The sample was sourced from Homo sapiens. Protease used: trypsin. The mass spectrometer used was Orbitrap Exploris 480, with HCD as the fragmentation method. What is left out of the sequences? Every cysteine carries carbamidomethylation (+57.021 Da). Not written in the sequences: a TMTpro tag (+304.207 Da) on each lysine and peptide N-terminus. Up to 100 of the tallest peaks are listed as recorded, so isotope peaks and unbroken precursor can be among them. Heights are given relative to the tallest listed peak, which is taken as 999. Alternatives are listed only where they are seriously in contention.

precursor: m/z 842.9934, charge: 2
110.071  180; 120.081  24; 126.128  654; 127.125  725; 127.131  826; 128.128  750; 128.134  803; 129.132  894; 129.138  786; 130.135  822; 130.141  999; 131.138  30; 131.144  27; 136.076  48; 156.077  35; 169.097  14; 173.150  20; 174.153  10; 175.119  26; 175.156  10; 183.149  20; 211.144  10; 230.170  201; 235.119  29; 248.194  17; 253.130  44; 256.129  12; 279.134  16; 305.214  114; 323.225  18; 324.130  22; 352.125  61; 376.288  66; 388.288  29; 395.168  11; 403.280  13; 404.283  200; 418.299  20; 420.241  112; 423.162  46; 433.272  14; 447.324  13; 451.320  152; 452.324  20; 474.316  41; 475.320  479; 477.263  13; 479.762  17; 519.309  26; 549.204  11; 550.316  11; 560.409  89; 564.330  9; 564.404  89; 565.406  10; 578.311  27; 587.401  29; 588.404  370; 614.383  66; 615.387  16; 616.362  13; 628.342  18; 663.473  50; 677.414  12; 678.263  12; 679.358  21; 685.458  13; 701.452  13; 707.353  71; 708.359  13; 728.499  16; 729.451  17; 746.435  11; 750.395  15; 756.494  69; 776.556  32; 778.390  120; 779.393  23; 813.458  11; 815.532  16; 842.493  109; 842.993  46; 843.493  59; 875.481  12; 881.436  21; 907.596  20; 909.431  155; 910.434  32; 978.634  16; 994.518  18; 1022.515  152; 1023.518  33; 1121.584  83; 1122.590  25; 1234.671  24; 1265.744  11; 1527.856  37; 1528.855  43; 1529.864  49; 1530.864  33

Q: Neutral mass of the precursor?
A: M = (m/z − 1.00728) × 2 = 1683.972 Da.

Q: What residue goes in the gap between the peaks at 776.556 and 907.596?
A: The gap equals 131.040 and corresponds to methionine (M), which has a residue mass of 131.040.

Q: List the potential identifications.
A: DGTEAMLVLK (secure, 99%)

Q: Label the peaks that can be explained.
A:
reporter ion	126.13
reporter ion	127.13
reporter ion	127.13
reporter ion	128.13
reporter ion	128.13
reporter ion	129.13
reporter ion	129.14
reporter ion	130.14
reporter ion	130.14
reporter ion	131.14
reporter ion	131.14
intact tag	305.21
b1	420.24
y1	451.32
y1 13C	452.32
b2	477.26
a3	550.32
y2	564.40
y2 13C	565.41
b3	578.31
y3	663.47
a4	679.36
b4	707.35
b4 13C	708.36
a5	750.40
y4	776.56
b5	778.39
b5 13C	779.39
parent++	842.99
parent++ 13C	843.49
a6	881.44
y5	907.60
b6	909.43
b6 13C	910.43
y6	978.63
a7	994.52
b7	1022.52
b7 13C	1023.52
b8	1121.58
b8 13C	1122.59
b9	1234.67
y9	1265.74

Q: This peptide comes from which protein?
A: GPI-anchor transamidase component PIGU (PIGU, Q9H490), residues 426 to 435.

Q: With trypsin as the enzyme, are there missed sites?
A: No, none.